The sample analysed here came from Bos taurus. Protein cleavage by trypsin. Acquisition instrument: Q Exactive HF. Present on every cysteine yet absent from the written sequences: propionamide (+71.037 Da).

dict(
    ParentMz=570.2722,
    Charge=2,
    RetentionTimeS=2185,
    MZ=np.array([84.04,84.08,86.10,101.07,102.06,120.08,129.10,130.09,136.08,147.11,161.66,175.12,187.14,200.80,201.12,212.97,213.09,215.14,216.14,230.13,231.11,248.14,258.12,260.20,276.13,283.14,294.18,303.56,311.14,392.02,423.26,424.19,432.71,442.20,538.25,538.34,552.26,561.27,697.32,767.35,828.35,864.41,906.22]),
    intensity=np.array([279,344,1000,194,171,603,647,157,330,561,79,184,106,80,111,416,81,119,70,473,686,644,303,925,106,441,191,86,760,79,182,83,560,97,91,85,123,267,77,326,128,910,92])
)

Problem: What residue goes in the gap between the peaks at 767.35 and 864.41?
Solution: Between the peaks lies a gap of 97.06, matching proline (P), for which the residue mass is 97.05.

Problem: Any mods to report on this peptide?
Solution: None.

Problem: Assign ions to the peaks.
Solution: y1 (147.11), y2 (294.18), y6 (767.35), y7 (864.41), y7^2 (432.71), b2 (276.13), y1-H2O (129.10), y1-NH3 (130.09), y7-NH3^2 (424.19), b2-H2O (258.12), b7-H2O (828.35), a1 (101.07), a2 (248.14), precursor-H2O^2 (561.27), imm. E-H2O (84.04), imm. K-NH3 (84.08), imm. E (102.06), imm. F (120.08)

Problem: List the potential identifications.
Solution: QFPSQEEFK
Confidence in the match: very strong

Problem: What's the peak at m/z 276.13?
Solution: At m/z 276.13: b2, corresponding to the first 2 residues (QF), charge 1+.

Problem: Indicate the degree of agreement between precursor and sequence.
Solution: Referenced to the computed m/z of 570.2720, the error is +0.3 ppm.

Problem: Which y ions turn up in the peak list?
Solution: y1, y2, y6 and y7.

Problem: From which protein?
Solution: 2-methoxy-6-polyprenyl-1,4-benzoquinol methylase, mitochondrial (COQ5, Q0P5A2), residues 290 to 298.